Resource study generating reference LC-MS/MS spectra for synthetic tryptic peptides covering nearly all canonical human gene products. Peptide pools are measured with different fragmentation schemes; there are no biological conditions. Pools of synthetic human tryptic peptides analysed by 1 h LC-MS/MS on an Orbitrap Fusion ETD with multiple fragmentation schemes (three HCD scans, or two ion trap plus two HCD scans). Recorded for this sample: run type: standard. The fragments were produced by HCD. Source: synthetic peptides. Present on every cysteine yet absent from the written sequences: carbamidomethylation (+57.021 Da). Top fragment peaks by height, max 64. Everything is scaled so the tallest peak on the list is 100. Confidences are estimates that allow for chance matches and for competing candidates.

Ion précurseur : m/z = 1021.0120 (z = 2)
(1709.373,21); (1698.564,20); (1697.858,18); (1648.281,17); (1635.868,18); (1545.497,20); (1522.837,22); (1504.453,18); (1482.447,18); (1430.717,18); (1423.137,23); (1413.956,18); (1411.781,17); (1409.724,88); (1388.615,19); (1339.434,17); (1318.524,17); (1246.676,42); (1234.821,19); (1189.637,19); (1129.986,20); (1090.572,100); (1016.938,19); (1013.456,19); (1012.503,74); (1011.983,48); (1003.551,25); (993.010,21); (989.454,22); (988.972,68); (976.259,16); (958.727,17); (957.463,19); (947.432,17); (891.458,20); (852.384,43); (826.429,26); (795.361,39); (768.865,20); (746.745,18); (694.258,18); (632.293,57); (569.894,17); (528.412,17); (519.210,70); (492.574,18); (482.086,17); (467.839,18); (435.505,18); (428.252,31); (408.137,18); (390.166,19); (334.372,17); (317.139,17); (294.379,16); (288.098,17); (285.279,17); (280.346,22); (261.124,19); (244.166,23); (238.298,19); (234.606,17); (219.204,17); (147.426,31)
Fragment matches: y2 at 244.166, y4 at 428.252, y10 at 1003.551, y11 at 1090.572, y12 at 1189.637, y13 at 1246.676, y14 at 1409.724, y15 at 1522.837, y16++ at 826.429, b2 at 261.124, b3 at 390.166, b4 at 519.210, b5 at 632.293, b6 at 795.361, b7 at 852.384, prec-NH3++ at 1012.503
Peptide: PYEEIYGVSSTKTSAPSPK
Confidence: almost certain
Chemical formula: C91H141N21O32
Calculated mass: 2040.0052 Da
Error: +2.1 ppm
Order not fixed by the main ion series: P1-Y2, S10-A15, P16-S17, P18-K19